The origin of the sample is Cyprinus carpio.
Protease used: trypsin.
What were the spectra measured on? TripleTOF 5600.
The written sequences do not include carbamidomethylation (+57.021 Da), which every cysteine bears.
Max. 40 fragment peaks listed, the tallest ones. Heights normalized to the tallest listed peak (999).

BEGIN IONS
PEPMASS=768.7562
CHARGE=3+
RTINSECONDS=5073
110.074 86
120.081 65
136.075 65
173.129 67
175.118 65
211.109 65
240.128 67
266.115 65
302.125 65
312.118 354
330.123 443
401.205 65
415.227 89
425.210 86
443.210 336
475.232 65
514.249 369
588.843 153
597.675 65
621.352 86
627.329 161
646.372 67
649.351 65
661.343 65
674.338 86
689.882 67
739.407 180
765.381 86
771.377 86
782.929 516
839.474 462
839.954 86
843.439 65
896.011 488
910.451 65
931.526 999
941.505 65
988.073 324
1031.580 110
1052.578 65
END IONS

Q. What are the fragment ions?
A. [(175.118, "y1"), (588.843, "y10++"), (646.372, "y11++"), (689.882, "y12++"), (739.407, "y13++"), (782.929, "y14++"), (839.474, "y15++"), (896.011, "y16++"), (931.526, "y17++"), (988.073, "y18++"), (1052.578, "y19++"), (330.123, "b3"), (443.210, "b4"), (514.249, "b5"), (627.329, "b6"), (661.343, "y5-NH3"), (1031.580, "y9-NH3"), (312.118, "b3-H2O"), (425.210, "b4-H2O"), (401.205, "internal-SEIA"), (120.081, "imm. F")]

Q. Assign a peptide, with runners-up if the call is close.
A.
  (ac)-ASEIALLSVSDKTGLVEFARR | 99%

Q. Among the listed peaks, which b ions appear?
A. b3, b4, b5 and b6.

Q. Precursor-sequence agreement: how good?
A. The theoretical value, m/z 768.7568, yields a relative error of -0.8 ppm.

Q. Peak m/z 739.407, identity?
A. The peak at m/z 739.407 comes from y13++, that is, the last 13 residues (VSDKTGLVEFARR), charge 2+.

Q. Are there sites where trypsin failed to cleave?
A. 2, located after K12 and R20.